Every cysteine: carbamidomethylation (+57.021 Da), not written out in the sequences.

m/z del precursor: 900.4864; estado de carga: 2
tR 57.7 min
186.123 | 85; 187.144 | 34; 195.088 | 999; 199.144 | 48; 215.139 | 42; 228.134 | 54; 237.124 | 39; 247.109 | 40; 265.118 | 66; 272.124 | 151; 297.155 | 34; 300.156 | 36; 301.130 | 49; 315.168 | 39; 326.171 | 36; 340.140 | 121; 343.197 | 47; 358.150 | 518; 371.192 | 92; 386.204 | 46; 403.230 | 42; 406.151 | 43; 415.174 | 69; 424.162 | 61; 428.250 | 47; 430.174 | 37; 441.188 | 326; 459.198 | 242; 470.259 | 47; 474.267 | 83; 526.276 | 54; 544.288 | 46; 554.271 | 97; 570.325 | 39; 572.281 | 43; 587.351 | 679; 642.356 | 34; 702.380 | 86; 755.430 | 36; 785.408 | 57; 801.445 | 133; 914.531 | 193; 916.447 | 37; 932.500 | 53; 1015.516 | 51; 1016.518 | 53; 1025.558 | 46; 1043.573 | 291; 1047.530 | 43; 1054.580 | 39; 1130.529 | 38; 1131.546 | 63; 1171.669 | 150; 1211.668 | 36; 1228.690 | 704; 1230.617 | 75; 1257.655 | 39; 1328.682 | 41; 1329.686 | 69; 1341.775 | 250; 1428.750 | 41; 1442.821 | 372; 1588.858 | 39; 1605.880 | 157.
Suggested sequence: GHYTIGKEIVDLALDR (confidence 99%)
Theoretical neutral mass: 1798.9577 Da
Mass error: +0.3 ppm
Matched intensity: 81%
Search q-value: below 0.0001
Precursor neutral mass: 1798.958 Da
Residues whose order the peaks leave open: G1-H2, L14-R16
Peak annotations: internal GK = 186.123 | internal TI-CO = 187.144 | b2 = 195.088 | internal TI = 215.139 | internal YT-CO = 237.124 | internal YT-H2O = 247.109 | internal YT = 265.118 | internal GKE-H2O = 297.155 | internal DLA = 300.156 | internal HY = 301.130 | internal GKE = 315.168 | b3-H2O = 340.140 | b3 = 358.150 | y3-NH3 = 386.204 | y3 = 403.230 | internal IGKE = 428.250 | b4-H2O = 441.188 | b4 = 459.198 | y4 = 474.267 | a5 = 544.288 | b5-H2O = 554.271 | y5-NH3 = 570.325 | b5 = 572.281 | y5 = 587.351 | y6 = 702.380 | y7 = 801.445 | y8 = 914.531 | y9-H2O = 1025.558 | y9 = 1043.573 | y10 = 1171.669 | y11-NH3 = 1211.668 | y11 = 1228.690 | y12 = 1341.775 | y13 = 1442.821 | y14-NH3 = 1588.858 | y14 = 1605.880

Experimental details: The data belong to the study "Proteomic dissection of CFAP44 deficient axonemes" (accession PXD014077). Organism(s): Leishmania mexicana MHOM/GT/2001/U1103. The digest was prepared with trypsin. Tandem mass spectra were obtained on Q Exactive by means of HCD fragmentation.